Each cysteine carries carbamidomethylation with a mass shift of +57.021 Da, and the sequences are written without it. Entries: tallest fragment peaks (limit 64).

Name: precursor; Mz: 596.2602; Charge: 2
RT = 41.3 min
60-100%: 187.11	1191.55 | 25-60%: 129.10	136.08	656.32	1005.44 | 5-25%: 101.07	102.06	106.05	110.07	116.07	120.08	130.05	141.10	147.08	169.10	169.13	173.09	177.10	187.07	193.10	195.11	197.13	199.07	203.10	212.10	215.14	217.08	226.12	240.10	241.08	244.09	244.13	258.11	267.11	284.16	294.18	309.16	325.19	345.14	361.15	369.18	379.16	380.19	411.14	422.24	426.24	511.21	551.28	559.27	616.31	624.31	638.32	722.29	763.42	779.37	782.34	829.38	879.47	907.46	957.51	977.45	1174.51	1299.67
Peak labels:
- 656.32: y6
- 1005.44: y9
- 136.08: imm Y
- 217.08: y2-H2O
- 422.24: int. PPVQ
- 551.28: int. PPVQE
- 294.18: int. PPV
- 106.05: y1
- 102.06: imm E
- 325.19: int. PVQ
- 829.38: b8
- 244.09: b3
- 345.14: y3-H2O
- 638.32: y6-H2O
- 187.07: b2
- 559.27: y5
Putative IDs: {"ADGYEPPVQES": 0.99}
Calculated monoisotopic mass: 1190.5091 Da; Error: -2.8 ppm; Bonds covered: 6 of 10; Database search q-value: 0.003; Protein match: Small ribosomal subunit protein eS1 (Rps3a, P97351); Residues: 253-263; Observed mass: 1190.506 Da

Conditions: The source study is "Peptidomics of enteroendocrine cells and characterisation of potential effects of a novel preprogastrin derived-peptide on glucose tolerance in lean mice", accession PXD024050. The sample originates from Mus musculus. FACS-sorted cells or tissue homogenised in 6 M guanidine HCl, 80% acetonitrile precipitation, HLB µElution SPE, reduction and alkylation; nano-flow LC-MS/MS on Q Exactive Plus, data-dependent acquisition, PEAKS identification. No protease digestion was performed before the peptides were measured.